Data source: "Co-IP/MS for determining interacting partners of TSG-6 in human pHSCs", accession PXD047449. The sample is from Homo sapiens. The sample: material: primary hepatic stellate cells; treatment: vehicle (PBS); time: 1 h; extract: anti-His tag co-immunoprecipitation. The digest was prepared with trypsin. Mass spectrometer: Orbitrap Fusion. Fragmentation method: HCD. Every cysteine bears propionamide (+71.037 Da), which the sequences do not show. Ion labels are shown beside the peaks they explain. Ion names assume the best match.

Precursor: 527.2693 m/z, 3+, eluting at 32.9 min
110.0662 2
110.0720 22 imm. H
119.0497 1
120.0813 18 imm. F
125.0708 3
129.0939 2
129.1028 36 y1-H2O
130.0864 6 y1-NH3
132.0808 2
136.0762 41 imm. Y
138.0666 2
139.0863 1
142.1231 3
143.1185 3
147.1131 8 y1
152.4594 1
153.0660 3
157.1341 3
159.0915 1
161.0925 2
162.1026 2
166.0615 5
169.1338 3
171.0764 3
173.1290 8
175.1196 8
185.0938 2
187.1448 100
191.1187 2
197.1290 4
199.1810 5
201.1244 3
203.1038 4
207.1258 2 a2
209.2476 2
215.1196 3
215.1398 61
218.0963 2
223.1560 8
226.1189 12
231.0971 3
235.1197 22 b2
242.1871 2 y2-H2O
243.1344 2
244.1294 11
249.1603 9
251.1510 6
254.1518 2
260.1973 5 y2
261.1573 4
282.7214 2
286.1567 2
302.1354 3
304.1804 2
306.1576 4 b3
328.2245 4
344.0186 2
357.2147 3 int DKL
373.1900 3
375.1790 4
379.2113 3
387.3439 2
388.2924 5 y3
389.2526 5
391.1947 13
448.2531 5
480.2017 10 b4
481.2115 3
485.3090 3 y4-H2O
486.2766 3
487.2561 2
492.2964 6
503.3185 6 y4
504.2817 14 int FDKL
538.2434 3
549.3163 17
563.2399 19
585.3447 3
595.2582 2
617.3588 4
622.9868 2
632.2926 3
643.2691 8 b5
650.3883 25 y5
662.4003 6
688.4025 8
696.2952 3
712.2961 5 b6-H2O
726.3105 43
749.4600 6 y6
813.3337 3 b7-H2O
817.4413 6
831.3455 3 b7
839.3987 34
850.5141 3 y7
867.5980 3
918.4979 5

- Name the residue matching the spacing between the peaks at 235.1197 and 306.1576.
  The step is 71.0379; alanine (A) has residue mass 71.0371 and matches it.

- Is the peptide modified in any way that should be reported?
  No, nothing to report.

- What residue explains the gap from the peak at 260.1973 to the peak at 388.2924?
  The match is lysine (K): gap 128.0951, residue mass 128.0950.

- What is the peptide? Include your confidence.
  PHACYSTVFDKLK
Certainty: 0.99

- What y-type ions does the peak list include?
  y1, y2, y3, y4, y5, y6 and y7.

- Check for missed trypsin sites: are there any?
  missed=1; after K11.

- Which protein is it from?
  Albumin (ALB, P02769, Bos taurus), residues 389 to 401.

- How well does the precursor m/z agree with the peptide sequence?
  -0.2 ppm, based on a calculated m/z of 527.2694.